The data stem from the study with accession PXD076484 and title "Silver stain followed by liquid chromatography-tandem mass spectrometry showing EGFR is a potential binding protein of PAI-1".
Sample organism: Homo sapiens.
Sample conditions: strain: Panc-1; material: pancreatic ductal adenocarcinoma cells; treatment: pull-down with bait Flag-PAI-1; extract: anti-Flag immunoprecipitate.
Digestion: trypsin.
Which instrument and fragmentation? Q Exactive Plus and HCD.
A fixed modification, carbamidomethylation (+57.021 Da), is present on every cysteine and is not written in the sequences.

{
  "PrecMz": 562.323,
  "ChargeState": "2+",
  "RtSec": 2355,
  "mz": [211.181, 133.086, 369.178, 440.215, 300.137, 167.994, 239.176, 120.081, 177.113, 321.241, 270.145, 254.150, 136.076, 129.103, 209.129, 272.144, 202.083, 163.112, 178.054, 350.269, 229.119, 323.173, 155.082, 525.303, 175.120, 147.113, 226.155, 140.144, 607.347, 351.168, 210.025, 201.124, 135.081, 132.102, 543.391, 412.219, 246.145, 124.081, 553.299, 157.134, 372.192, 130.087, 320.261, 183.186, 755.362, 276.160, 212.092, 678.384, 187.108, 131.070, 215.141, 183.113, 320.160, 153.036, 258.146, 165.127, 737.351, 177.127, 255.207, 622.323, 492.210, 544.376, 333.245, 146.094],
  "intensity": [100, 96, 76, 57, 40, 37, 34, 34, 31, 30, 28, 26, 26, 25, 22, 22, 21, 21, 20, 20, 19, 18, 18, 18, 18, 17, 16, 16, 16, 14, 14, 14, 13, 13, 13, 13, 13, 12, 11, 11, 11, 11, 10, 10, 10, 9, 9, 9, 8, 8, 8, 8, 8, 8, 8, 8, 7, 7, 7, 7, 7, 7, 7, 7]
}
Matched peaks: y1 = 132.102, a2 = 211.181, y2-NH3 = 229.119, b2 = 239.176, y2 = 246.145, b6 = 607.347, b7 = 678.384
Proposed peptides:
#1 (+26.02)-VLPGVDALSNI [more likely than not]
Neutral mass: 1122.631 Da